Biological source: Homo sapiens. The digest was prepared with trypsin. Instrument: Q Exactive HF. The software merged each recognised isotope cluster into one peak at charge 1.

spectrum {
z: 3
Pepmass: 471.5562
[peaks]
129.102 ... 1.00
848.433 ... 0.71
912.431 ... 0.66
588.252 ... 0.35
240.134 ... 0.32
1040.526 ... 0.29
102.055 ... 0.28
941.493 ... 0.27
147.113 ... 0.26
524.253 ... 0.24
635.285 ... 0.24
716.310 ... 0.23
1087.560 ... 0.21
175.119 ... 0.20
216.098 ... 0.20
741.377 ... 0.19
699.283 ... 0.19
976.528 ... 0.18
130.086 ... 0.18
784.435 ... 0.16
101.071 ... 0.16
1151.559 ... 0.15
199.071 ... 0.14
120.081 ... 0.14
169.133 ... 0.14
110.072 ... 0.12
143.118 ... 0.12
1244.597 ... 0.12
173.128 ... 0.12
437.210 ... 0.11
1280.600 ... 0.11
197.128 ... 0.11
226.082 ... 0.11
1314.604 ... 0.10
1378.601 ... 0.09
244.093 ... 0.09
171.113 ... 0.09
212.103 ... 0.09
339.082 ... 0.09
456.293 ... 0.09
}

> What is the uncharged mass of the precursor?
Take the m/z, subtract 1.00728, multiply what remains by 3, and you get 1411.647 Da.

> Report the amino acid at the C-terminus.
Lysine (K).

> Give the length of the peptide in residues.
11 residues.

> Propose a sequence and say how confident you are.
NEEKPVQM[Oxidation]M[Oxidation]FK
Conf.: 0.99

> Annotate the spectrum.
imm(Q) = 101.071 | imm(E) = 102.055 | imm(F) = 120.081 | y1-H2O+ = 129.102 | y1-NH3+ = 130.086 | y1+ = 147.113 | a2+ = 216.098 | b2-H2O+ = 226.082 | b2+ = 244.093 | y4-CH4SO+ = 524.253 | y4+ = 588.252 | y5-NH3+ = 699.283 | y5+ = 716.310 | y7-CH4SO+ = 848.433 | y7+ = 912.431 | y8-CH4SO+ = 976.528 | y8+ = 1040.526 | y9-H2O+ = 1151.559 | y10-H2O+ = 1280.600